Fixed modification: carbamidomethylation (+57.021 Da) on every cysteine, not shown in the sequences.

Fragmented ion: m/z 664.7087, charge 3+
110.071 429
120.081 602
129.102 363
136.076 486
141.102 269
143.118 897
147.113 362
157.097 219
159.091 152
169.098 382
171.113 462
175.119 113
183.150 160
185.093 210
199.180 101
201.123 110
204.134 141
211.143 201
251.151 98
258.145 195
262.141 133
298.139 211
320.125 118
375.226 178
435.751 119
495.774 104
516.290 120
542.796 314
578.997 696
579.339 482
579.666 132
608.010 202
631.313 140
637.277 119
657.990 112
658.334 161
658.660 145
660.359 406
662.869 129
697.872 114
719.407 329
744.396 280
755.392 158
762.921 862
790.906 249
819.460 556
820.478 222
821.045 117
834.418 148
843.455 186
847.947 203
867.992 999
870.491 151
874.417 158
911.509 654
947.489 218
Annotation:
m/z 147.113: y1
m/z 262.141: y2
m/z 375.226: y3
m/z 660.359: y6
m/z 870.491: y8
m/z 435.751: y8++
m/z 662.869: y12++
m/z 719.407: y13++
m/z 762.921: y14++
m/z 819.460: y15++
m/z 867.992: y16++
m/z 578.997: y16+++
m/z 911.509: y17++
m/z 608.010: y17+++
m/z 171.113: b2
m/z 258.145: b3
m/z 129.102: y1-H2O
m/z 143.118: a2
m/z 157.097: internal-SP-CO
m/z 183.150: internal-PL-CO
m/z 185.093: internal-SP
m/z 201.123: internal-IS
m/z 211.143: internal-PL
Candidates: {"GISPLSLRPSNPLGIDIDK": 0.99}
PTMs: none | Chemical formula: C88H150N24O28 | Monoisotopic mass: 1991.1051 Da | Precursor error: -0.4 ppm | Matched intensity: 55% | Bond coverage: 11 of 18 | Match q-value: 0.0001 | Precursor neutral mass: 1991.104 Da | Order not fixed by the main ion series: G1-I2, R8-N11, P12-L13, G14-D16

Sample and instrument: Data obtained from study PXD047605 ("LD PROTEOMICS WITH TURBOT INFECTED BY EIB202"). The analysed material came from Scophthalmus maximus. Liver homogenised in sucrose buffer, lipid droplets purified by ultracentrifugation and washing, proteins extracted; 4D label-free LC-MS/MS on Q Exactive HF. enzyme=trypsin. Note that the data were acquired on Q Exactive HF with HCD fragmentation.